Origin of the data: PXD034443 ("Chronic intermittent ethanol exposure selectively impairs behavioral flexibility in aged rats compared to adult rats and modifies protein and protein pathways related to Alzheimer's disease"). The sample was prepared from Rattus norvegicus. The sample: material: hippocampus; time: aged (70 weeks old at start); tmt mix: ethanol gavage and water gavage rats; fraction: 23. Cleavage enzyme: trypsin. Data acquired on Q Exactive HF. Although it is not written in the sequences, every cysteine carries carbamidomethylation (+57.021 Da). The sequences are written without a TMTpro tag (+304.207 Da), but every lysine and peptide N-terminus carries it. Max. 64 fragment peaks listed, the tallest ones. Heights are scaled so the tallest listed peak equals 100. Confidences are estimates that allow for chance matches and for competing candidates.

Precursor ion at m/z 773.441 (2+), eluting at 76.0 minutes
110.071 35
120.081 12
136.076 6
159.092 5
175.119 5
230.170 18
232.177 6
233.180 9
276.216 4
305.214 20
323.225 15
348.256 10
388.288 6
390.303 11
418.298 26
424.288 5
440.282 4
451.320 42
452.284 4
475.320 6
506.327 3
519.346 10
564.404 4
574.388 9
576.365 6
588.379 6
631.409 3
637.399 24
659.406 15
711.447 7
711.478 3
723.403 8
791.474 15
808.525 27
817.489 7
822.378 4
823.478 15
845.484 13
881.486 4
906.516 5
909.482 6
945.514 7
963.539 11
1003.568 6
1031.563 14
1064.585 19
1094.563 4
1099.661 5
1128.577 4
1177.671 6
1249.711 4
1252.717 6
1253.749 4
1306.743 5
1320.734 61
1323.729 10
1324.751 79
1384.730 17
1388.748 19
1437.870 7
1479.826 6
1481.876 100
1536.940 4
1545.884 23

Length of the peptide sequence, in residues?
Length: 7 residues.

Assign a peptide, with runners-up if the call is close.
LTGM(ox)WWK (99%)

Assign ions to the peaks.
- 159.092: imm. W
- 305.214: cleaved tag
- 390.303: a1
- 418.298: b1
- 451.320: y1
- 519.346: b2
- 576.365: b3
- 637.399: y2
- 659.406: b4-CH4SO
- 723.403: b4
- 823.478: y3
- 845.484: b5-CH4SO
- 881.486: a5
- 906.516: y4-CH4SO
- 909.482: b5
- 963.539: y5-CH4SO
- 1031.563: b6-CH4SO
- 1064.585: y6-CH4SO
- 1128.577: y6

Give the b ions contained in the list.
b1, b2, b3, b4 and b5.

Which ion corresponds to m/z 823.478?
The peak at m/z 823.478 is the ion y3, which here means the last 3 residues (WWK), charge 1+.

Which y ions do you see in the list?
y1, y2, y3 and y6.